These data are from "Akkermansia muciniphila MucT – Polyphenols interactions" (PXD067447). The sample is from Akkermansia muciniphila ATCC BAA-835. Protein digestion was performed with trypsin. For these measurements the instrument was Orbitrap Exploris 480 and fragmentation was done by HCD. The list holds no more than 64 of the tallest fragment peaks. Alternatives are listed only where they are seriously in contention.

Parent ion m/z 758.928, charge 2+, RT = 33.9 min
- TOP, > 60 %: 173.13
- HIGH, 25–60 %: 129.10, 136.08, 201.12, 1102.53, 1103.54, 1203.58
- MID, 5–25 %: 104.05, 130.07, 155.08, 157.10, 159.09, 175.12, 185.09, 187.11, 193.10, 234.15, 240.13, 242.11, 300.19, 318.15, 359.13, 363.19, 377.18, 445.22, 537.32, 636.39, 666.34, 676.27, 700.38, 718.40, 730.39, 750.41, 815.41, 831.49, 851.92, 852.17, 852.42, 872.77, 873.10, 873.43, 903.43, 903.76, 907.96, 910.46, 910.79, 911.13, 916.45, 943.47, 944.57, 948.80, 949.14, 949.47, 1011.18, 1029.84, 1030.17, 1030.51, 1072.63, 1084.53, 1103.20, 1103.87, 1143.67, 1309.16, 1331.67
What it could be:
1. MNKAQLIELIQ[+0.9840]SK, probability 90%
Molecular formula: C66H117N17O21S
Cleavages seen: 8 of 12
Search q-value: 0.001
Protein match: Histone family protein DNA-binding protein (Amuc_1896, B2UNJ4)
Position in protein: 1-13
Organism: Akkermansia muciniphila
Measured neutral mass: 1515.841 Da
Order not shown by the fragments: M1-N2, E8-I10, S12-K13
Explained peaks: y1-H2O (129.10); y10 (1143.67); y2 (234.15); y9 (1072.63); y11²⁺ (636.39); b4 (445.22); y8 (944.57); y7 (831.49); y6 (718.40); p-NH3²⁺ (750.41); M immonium (104.05); y3 (363.19)